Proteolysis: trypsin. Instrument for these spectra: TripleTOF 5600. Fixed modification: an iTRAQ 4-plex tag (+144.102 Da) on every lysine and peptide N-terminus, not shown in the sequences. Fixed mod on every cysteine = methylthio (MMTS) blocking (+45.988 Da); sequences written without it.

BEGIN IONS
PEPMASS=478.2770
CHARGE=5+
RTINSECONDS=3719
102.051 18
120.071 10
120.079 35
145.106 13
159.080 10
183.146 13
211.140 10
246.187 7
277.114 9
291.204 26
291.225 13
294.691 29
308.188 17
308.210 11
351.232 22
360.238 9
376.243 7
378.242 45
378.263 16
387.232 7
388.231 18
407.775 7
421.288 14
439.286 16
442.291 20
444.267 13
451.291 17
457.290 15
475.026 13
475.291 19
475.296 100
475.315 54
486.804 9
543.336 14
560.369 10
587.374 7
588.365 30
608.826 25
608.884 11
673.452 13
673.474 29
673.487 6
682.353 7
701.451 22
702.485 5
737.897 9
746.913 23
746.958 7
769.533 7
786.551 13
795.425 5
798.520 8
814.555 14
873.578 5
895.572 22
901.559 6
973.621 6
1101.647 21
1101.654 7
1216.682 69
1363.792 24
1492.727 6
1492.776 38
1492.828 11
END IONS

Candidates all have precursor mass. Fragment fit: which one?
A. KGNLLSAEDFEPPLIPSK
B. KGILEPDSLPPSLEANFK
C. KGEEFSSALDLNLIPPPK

A, namely KGNLLSAEDFEPPLIPSK.

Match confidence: 0.99
Interpreted peaks: 475.296 y3, 1216.682 b9, 378.242 y2, 1492.776 b11, 120.079 F immonium, 588.365 b3, 294.691 b3²⁺, 746.913 b11²⁺, 701.451 b4, 351.232 b4²⁺, 895.572 y7, 1101.647 b8, 442.291 b6-H2O²⁺, 451.291 b6²⁺, 439.286 y7-H2O²⁺, 457.290 y3-H2O, 814.555 b5, 560.369 a3, 360.238 y2-H2O, 486.804 b7²⁺, 737.897 b11-H2O²⁺, 798.520 y6, 407.775 b5²⁺, 901.559 b6, 795.425 b12²⁺, 873.578 a6